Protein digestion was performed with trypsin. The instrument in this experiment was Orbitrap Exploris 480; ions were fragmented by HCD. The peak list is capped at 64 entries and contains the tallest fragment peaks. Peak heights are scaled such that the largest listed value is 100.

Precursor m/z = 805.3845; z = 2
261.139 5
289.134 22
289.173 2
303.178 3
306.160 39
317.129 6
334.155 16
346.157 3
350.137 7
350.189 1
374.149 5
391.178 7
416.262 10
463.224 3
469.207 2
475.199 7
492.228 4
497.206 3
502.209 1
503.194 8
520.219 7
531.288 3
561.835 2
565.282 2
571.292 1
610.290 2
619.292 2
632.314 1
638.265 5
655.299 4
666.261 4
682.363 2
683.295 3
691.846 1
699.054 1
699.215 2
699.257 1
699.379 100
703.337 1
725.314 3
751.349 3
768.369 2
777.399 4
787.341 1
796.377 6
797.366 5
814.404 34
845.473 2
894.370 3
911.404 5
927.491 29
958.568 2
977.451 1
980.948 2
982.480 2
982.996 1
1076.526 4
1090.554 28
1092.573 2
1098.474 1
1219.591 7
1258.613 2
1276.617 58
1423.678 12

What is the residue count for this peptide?
It has 13 residues.

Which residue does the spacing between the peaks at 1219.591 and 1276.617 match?
Delta = 57.026; match: glycine (G) (residue mass 57.021).

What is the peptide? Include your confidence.
WFGEYLDPADIQR
Est. probability: 0.99

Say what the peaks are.
303.18: y2, 416.26: y3, 531.29: y4, 699.38: y6, 350.19: y6^2, 814.40: y7, 927.49: y8, 1090.55: y9, 1219.59: y10, 1276.62: y11, 1423.68: y12, 334.16: b2, 391.18: b3, 520.22: b4, 1258.61: y11-H2O, 703.34: y12-H2O^2, 502.21: b4-H2O, 306.16: a2, 492.23: a4, 350.14: int GEY, 497.21: int FGEY